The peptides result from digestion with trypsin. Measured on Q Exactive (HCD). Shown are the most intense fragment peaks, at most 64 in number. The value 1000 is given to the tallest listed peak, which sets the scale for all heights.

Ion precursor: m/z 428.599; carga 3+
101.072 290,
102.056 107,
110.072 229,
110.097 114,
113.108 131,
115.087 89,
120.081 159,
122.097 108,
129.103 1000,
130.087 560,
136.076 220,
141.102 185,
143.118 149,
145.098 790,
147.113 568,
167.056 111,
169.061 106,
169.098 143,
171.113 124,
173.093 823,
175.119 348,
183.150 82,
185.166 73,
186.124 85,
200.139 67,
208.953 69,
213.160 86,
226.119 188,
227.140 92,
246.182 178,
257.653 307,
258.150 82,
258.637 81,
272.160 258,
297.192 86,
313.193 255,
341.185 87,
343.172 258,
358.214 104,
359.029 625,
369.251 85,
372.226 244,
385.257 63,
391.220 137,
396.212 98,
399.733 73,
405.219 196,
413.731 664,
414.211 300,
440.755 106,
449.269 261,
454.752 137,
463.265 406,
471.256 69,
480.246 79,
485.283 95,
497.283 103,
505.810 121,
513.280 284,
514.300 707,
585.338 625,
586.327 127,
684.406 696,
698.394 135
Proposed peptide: RADAVK[Carbamidomethyl]QVLVK
Probability: 0.90
Modified residues: carbamidomethylation on K6
Monoisotopic mass: 1282.7721 Da
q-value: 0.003
Measured neutral mass: 1282.775 Da
Fragment assignments: imm. Q 101.072 | y1-H2O 129.103 | y1-NH3 130.087 | y1 147.113 | y2 246.182 | b6-NH3^2 341.185 | b3 343.172 | b7-NH3^2 405.219 | b7^2 413.731 | b4 414.211 | b8-NH3^2 454.752 | b8^2 463.265 | int DAVK[Carbamidomethyl] 471.256 | a5 485.283 | b5 513.280 | b6 698.394